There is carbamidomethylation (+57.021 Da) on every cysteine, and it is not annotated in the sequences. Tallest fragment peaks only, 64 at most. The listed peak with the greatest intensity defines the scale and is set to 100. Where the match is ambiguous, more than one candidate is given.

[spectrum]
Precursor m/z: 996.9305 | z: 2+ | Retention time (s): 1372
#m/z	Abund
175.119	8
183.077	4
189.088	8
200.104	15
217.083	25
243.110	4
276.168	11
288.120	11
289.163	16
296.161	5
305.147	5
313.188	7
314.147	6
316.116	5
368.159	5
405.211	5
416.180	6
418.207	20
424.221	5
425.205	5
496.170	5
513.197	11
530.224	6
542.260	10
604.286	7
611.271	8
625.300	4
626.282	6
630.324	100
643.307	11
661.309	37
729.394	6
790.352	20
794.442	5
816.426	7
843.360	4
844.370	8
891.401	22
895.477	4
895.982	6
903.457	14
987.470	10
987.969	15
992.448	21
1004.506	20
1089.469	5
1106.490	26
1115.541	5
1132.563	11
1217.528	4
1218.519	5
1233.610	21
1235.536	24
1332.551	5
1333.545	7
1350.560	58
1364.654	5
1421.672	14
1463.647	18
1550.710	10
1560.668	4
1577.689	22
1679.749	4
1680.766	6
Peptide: SEAQNLDENTTEGWENR [confident]
Modified residues: none
Chemical formula: C80H121N25O35
Calculated mass: 1991.8457 Da
Precursor error: +0.4 ppm
Cleavages seen: 15 of 16
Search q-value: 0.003
Protein: Histone-lysine N-methyltransferase SETD5 (SETD5, Q9C0A6)
Residues: 193-209
Taxon: Homo sapiens
Precursor neutral mass: 1991.846 Da
Peptide ends: one end was not made by the enzyme
Order taken from the database: S1-E2
Labelled peaks:
175.119,y1 +R
289.163,y2 +N
418.207,y3 +E
604.286,y4 +W
661.309,y5 +G
790.352,y6 +E
891.401,y7 +T
992.448,y8 +T
1106.490,y9 +N
1235.536,y10 +E
1350.560,y11 +D
1463.647,y12 +L
1577.689,y13 +N
217.083,b2 +SE
288.120,b3 +A
416.180,b4 +Q
530.224,b5 +N
643.307,b6 +L
1332.551,b12
1089.469,y9-NH3
1217.528,y10-H2O
1333.545,y11-NH3
1560.668,y13-NH3
844.370,y14-H2O 2+
513.197,b5-NH3
625.300,b6-H2O
626.282,b6-NH3
189.088,a2
200.104,int. AQ
243.110,int. QN
314.147,int. AQN

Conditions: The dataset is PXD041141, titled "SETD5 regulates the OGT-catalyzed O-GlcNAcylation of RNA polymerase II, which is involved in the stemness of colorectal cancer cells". Source organism: Homo sapiens. The study asks how SETD5 drives stemness of colorectal cancer cells and whether it mediates OGT-catalyzed O-GlcNAcylation of RNA polymerase II. For mass spectrometry, Flag-tagged SETD5 was expressed in HEK293T cells together with OGT under OGA inhibitor (Thiamet-G) treatment, immunoprecipitated, and gel-digested to map its O-GlcNAcylation sites. Sample conditions: strain: HEK293T; material: cells, anti-FLAG immunoprecipitate (SETD5 gel band); genotype: Flag-SETD5 and OGT overexpression; treatment: Thiamet-G (OGA inhibitor); extract: anti-FLAG immunoprecipitation, in-gel tryptic digest. Protease used: trypsin. Instrument and fragmentation method: Orbitrap Fusion Lumos, HCD.